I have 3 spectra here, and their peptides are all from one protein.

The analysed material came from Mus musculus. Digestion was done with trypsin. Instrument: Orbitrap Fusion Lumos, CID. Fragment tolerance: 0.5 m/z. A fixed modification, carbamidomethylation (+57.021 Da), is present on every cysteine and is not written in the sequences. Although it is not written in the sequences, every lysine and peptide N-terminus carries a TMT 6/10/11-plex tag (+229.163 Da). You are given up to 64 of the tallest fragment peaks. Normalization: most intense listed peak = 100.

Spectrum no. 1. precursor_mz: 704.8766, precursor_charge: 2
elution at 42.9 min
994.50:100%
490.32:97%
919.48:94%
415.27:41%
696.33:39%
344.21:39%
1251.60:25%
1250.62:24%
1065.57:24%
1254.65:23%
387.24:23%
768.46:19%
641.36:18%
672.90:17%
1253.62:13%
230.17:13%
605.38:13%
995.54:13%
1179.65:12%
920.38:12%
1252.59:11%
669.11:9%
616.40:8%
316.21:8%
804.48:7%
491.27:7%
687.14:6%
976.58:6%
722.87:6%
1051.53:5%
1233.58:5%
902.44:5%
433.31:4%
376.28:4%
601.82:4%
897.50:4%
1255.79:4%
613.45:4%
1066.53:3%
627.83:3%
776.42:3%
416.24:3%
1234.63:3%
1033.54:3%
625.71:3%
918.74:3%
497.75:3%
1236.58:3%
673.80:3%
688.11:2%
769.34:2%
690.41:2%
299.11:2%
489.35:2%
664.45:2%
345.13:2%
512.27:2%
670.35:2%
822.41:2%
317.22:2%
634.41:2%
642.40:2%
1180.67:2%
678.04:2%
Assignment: NAPEYDGGK (confidence 0.99)
Assigned peaks:
994.50:100% <y7>
490.32:97% <y3>
919.48:94% <b6>
415.27:41% <b2>
696.33:39% <precursor-H2O^2+>
344.21:39% <b1>
1251.60:25% <none>
1250.62:24% <none>
1065.57:24% <y8>
1254.65:23% <none>
387.24:23% <a2>
768.46:19% <y5>
641.36:18% <b4>
672.90:17% <none>
1253.62:13% <none>
230.17:13% <none>
605.38:13% <y4>
995.54:13% <y7 isotope>
1179.65:12% <none>
920.38:12% <b6 isotope>
1252.59:11% <none>
669.11:9% <none>
616.40:8% <none>
316.21:8% <a1>
804.48:7% <b5>
491.27:7% <y3 isotope>
687.14:6% <none>
976.58:6% <none>
722.87:6% <none>
1051.53:5% <none>
1233.58:5% <none>
902.44:5% <b6-NH3>
433.31:4% <y2>
376.28:4% <y1>
601.82:4% <none>
897.50:4% <y6>
1255.79:4% <none>
613.45:4% <a4>
1066.53:3% <y8 isotope>
627.83:3% <none>
776.42:3% <a5>
416.24:3% <none>
1234.63:3% <none>
1033.54:3% <b8>
625.71:3% <none>
918.74:3% <none>
497.75:3% <y7^2+>
1236.58:3% <none>
673.80:3% <none>
688.11:2% <none>
769.34:2% <y5 isotope>
690.41:2% <none>
299.11:2% <none>
489.35:2% <none>
664.45:2% <none>
345.13:2% <none>
512.27:2% <none>
670.35:2% <none>
822.41:2% <none>
317.22:2% <none>
634.41:2% <none>
642.40:2% <b4 isotope>
1180.67:2% <none>
678.04:2% <none>

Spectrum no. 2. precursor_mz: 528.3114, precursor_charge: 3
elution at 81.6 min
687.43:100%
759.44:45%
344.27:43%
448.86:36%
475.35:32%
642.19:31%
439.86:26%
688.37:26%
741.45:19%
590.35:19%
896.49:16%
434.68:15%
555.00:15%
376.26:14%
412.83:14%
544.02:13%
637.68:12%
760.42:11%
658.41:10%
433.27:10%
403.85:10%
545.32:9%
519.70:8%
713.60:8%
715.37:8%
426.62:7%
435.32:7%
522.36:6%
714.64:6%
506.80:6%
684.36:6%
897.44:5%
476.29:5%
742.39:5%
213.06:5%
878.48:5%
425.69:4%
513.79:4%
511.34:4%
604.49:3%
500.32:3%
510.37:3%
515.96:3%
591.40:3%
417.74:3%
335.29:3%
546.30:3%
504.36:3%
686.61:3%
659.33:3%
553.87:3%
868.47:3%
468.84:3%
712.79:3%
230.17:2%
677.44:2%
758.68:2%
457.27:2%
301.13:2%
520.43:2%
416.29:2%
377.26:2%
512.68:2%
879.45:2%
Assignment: SVELTHPDVK (confidence 0.99)
Assigned peaks:
687.43:100% <y4>
759.44:45% <b5>
344.27:43% <y4^2+>
448.86:36% <b6^2+>
475.35:32% <y2>
642.19:31% <none>
439.86:26% <b6-H2O^2+>
688.37:26% <y4 isotope>
741.45:19% <b5-H2O>
590.35:19% <y3>
896.49:16% <b6>
434.68:15% <none>
555.00:15% <b8^2+>
376.26:14% <y1>
412.83:14% <y5^2+>
544.02:13% <none>
637.68:12% <none>
760.42:11% <b5 isotope>
658.41:10% <b4>
433.27:10% <none>
403.85:10% <y5-H2O^2+>
545.32:9% <b3>
519.70:8% <y7^2+>
713.60:8% <none>
715.37:8% <none>
426.62:7% <none>
435.32:7% <none>
522.36:6% <none>
714.64:6% <none>
506.80:6% <none>
684.36:6% <none>
897.44:5% <b6 isotope>
476.29:5% <y2 isotope>
742.39:5% <b5-H2O isotope>
213.06:5% <none>
878.48:5% <b6-H2O>
425.69:4% <none>
513.79:4% <none>
511.34:4% <none>
604.49:3% <b9^2+>
500.32:3% <none>
510.37:3% <none>
515.96:3% <none>
591.40:3% <y3 isotope>
417.74:3% <none>
335.29:3% <none>
546.30:3% <b3 isotope>
504.36:3% <none>
686.61:3% <none>
659.33:3% <b4 isotope>
553.87:3% <none>
868.47:3% <none>
468.84:3% <none>
712.79:3% <none>
230.17:2% <none>
677.44:2% <none>
758.68:2% <none>
457.27:2% <none>
301.13:2% <none>
520.43:2% <none>
416.29:2% <b2>
377.26:2% <y1 isotope>
512.68:2% <none>
879.45:2% <b6-H2O isotope>

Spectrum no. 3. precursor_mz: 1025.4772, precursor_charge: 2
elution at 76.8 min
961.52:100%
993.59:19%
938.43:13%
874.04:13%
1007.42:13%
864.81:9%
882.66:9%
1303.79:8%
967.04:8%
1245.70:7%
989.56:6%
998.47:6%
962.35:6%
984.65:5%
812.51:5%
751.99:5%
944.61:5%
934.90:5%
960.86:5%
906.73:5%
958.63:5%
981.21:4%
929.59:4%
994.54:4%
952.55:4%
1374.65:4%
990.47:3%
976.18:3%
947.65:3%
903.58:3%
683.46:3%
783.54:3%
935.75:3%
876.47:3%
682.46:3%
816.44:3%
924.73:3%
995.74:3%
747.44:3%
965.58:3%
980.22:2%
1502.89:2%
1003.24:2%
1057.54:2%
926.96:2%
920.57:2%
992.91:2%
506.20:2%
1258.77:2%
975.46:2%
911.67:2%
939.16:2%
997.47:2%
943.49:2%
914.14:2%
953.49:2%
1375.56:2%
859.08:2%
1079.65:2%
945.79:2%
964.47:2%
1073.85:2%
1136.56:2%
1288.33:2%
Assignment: THTLTVM(+15.99)TDEQEDEGV (confidence 0.99)
Assigned peaks:
961.52:100% <none>
993.59:19% <none>
938.43:13% <b14^2+>
874.04:13% <b13^2+>
1007.42:13% <none>
864.81:9% <b13-H2O^2+ or b6-H2O>
882.66:9% <b6>
1303.79:8% <none>
967.04:8% <none>
1245.70:7% <b9>
989.56:6% <none>
998.47:6% <none>
962.35:6% <none>
984.65:5% <none>
812.51:5% <none>
751.99:5% <none>
944.61:5% <none>
934.90:5% <none>
960.86:5% <none>
906.73:5% <none>
958.63:5% <none>
981.21:4% <none>
929.59:4% <none>
994.54:4% <none>
952.55:4% <none>
1374.65:4% <b10>
990.47:3% <none>
976.18:3% <none>
947.65:3% <none>
903.58:3% <none>
683.46:3% <none>
783.54:3% <b5>
935.75:3% <none>
876.47:3% <none>
682.46:3% <b4>
816.44:3% <none>
924.73:3% <none>
995.74:3% <none>
747.44:3% <none>
965.58:3% <none>
980.22:2% <none>
1502.89:2% <b11>
1003.24:2% <none>
1057.54:2% <none>
926.96:2% <none>
920.57:2% <none>
992.91:2% <none>
506.20:2% <none>
1258.77:2% <none>
975.46:2% <none>
911.67:2% <none>
939.16:2% <none>
997.47:2% <none>
943.49:2% <none>
914.14:2% <none>
953.49:2% <none>
1375.56:2% <b10 isotope>
859.08:2% <none>
1079.65:2% <none>
945.79:2% <none>
964.47:2% <none>
1073.85:2% <none>
1136.56:2% <none>
1288.33:2% <none>

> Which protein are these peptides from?
Titin (Ttn, A2ASS6).